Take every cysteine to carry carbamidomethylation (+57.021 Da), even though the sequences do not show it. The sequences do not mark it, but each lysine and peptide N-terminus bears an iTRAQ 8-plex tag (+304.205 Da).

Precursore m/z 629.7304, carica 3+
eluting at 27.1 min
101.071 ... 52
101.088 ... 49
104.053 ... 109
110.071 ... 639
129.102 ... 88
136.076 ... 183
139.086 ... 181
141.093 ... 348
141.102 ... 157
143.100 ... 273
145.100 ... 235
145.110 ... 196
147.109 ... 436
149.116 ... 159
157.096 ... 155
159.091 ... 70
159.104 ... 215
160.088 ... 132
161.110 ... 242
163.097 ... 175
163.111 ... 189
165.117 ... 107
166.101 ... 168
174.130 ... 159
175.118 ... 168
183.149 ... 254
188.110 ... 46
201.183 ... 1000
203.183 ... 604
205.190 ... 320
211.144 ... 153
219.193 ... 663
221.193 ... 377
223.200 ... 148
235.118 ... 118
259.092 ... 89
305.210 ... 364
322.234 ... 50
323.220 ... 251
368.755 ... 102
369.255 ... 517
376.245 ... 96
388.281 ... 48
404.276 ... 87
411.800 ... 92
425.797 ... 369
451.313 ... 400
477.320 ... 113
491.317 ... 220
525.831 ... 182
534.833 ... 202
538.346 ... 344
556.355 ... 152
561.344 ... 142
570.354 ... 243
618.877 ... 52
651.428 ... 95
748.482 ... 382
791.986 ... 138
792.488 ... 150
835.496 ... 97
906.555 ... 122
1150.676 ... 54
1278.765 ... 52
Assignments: 451.313 -> y1; 538.346 -> y2; 651.428 -> y3; 748.482 -> y4; 906.555 -> y6; 1150.676 -> y8; 369.255 -> b1²⁺; 425.797 -> b2²⁺; 491.317 -> b3²⁺; 534.833 -> b4²⁺; 570.354 -> b5²⁺; 618.877 -> b6²⁺; 525.831 -> b4-H2O²⁺; 561.344 -> b5-H2O²⁺; 104.053 -> immonium M; 305.210 -> cleaved tag
Peptide: KLMSAPLSK
Posterior probability: 50%
Next best: KIMSAPLSK (50%)
The I/L forms fit the peaks equally well.
Neutral mass: 1886.169 Da

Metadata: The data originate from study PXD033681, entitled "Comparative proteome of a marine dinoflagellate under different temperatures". Sample origin: Prorocentrum donghaiense. Sample details: material: cells; medium: K medium in filtered seawater (30 psu); itraq mix: 19, 22, 25 and 28 °C, two biological replicates each. The digestion used trypsin. For these measurements the instrument was Q Exactive and fragmentation was done by HCD.